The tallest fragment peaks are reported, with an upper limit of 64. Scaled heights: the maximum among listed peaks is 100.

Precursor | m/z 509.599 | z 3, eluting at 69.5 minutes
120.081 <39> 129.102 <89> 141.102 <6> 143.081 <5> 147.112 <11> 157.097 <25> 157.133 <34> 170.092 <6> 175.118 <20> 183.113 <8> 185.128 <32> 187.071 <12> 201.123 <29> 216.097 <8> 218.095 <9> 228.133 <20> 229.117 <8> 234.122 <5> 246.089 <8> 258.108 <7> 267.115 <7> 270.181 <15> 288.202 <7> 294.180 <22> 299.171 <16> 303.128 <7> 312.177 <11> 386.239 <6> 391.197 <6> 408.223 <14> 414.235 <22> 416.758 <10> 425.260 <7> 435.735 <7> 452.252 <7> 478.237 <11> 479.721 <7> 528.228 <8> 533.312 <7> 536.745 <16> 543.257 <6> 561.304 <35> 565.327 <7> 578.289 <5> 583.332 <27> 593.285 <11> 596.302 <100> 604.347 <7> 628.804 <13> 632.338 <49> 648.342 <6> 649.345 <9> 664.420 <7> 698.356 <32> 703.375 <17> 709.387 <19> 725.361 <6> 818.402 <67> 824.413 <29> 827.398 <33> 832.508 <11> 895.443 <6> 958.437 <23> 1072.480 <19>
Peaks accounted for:
mz,ion
147.112,y1 +K
294.180,y2 +F
408.223,y3 +N
596.302,y5 +ST
709.387,y6 +I
824.413,y7 +D
895.443,y8 +A
414.235,b4
561.304,b5 +F
632.338,b6 +A
703.375,b7 +A
818.402,b8 +D
129.102,y1-H2O
391.197,y3-NH3
578.289,y5-H2O
386.239,a4
604.347,a6
258.108,internal AAD
303.128,internal STN
120.081,immonium F
Peptide: KGEVFAADISTNFK [very high]
Modifications: none; Intensity explained: 49%; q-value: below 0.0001

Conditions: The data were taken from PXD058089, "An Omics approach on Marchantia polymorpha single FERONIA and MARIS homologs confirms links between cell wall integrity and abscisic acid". The specimen is from Marchantia polymorpha. The sample: run type: fraction series; material: thallus with rhizoids; pooled conditions: Tak-1, Tak-2, Mpfer-1, Mpmri-1; extract: strong cation exchange fractionation; fraction: SCX fraction 8. The enzyme used for digestion was trypsin. Acquired on Q Exactive Plus with HCD.